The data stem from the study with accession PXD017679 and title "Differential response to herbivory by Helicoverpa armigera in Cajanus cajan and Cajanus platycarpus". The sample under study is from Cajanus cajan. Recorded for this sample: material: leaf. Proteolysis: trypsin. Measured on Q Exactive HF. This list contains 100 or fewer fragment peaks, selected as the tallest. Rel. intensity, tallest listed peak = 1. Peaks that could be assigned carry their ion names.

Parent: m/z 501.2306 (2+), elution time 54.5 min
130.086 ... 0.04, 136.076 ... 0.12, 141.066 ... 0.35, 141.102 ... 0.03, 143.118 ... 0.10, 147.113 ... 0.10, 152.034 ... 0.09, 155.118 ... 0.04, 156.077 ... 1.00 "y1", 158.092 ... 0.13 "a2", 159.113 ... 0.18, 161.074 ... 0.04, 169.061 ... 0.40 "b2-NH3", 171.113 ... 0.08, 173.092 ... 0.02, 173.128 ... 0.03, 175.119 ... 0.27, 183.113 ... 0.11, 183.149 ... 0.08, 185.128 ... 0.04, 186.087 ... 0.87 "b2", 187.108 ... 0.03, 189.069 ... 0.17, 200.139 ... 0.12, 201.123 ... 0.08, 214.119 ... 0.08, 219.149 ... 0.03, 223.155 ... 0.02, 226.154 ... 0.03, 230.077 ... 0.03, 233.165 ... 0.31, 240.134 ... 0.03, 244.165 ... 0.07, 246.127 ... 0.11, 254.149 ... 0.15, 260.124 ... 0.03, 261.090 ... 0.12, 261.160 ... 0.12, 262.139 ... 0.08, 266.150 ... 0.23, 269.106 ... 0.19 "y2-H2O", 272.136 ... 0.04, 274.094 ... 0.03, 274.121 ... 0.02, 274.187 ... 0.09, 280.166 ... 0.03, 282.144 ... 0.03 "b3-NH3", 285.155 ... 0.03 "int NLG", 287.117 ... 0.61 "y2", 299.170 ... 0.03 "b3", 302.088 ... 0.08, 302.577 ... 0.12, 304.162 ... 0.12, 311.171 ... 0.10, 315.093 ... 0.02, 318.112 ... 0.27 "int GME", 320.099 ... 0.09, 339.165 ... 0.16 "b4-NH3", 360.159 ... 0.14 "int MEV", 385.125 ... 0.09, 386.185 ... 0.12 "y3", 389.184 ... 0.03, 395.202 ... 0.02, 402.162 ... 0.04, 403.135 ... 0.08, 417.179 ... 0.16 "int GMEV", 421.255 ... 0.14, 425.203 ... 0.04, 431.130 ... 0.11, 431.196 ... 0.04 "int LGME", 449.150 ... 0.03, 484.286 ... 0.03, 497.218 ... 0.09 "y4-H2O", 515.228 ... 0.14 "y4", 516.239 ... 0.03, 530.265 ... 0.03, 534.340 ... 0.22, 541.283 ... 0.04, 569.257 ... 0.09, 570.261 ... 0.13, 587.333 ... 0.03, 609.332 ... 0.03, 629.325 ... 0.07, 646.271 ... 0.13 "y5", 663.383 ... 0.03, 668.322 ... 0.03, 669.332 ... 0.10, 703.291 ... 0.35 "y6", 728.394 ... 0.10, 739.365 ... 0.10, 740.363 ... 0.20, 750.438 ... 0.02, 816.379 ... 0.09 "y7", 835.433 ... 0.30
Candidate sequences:
1) ANLGMEVMH - 0.99
Mods: none
Chemical formula: C41H68N12O13S2
Calculated mass: 1000.4470 Da
Error: -0.4 ppm
Share of listed intensity explained: 43%
Termini: one end was not made by the enzyme
Residues whose order the peaks leave open: A1-N2